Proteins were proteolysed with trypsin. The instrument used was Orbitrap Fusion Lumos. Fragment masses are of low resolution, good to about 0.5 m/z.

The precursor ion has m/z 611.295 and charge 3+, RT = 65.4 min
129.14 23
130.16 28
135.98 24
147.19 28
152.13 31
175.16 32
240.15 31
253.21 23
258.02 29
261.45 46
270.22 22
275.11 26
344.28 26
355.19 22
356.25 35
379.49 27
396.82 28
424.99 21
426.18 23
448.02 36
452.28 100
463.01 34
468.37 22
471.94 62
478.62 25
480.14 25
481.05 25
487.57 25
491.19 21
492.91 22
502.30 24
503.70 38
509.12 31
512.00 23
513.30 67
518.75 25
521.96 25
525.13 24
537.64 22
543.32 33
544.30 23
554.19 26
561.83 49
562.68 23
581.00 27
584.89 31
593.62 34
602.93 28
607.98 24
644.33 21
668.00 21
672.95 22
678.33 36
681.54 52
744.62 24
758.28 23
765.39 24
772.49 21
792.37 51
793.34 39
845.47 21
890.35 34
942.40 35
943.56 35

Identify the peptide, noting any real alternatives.
LRLS[Phospho]PENPSNTHMQK, probability 99%

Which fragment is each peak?
147.19	y1
275.11	y2
543.32	y4
644.33	y5
758.28	y6
845.47	y7
942.40	y8
471.94	y8++
593.62	y10++
270.22	b2
890.35	b7
537.64	b9++
129.14	y1-H2O
130.16	y1-NH3
253.21	b2-NH3
452.28	b4-H3PO4
678.33	b6-H3PO4
396.82	b7-H3PO4++
355.19	a3

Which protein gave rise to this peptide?
Probable serine/threonine-protein kinase HSL1 (HSL1, P34244), residues 1217 to 1231.

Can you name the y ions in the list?
y1, y2, y4, y5, y6, y7, y8 and y10.

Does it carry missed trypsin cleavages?
Yes; the enzyme missed 1, after R2.

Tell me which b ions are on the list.
b2, b7 and b9.